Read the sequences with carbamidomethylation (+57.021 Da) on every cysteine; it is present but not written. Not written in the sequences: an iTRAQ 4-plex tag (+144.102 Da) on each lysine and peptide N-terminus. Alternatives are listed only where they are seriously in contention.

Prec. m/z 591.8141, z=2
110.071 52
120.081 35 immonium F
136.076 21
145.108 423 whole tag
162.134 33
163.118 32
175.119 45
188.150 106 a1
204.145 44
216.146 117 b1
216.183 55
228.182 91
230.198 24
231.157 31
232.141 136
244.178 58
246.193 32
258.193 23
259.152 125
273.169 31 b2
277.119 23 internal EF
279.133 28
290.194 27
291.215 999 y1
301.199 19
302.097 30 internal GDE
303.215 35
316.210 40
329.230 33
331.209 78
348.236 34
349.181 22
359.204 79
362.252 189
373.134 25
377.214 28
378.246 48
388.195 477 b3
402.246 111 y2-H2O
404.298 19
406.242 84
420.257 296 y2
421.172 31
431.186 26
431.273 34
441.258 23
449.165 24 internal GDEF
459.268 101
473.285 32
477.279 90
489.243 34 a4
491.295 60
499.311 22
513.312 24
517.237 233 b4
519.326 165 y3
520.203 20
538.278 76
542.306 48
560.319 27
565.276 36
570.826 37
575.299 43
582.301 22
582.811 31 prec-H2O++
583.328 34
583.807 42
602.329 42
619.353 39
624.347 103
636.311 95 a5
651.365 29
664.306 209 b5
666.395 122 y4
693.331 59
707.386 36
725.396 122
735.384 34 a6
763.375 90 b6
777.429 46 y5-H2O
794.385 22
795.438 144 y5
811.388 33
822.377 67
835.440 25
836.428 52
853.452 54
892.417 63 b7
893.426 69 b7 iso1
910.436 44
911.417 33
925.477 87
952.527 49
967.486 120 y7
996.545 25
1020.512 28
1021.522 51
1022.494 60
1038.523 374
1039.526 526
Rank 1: AGDEFVEK
Reliability: 99%
Could also be: none found
Modifications: only the fixed ones; Chemical formula: C47[13C]6H83N11[15N]2O17; Calculated monoisotopic mass: 1181.6172 Da; Precursor mass error: -3.0 ppm; Backbone bonds with an ion: 7 of 7; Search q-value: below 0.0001; Protein: Hydroxyacyl-coenzyme A dehydrogenase, mitochondrial (Hadh, Q61425); Position in protein: 88-95; Observed mass: 1181.614 Da; Stretches of unproven order: none

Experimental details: Taxonomy: Mus musculus. The sample: material: sperm; itraq mix: Cmtm4 knockout and wild type. Proteins were subjected to digestion with trypsin. MS/MS acquired on Q Exactive.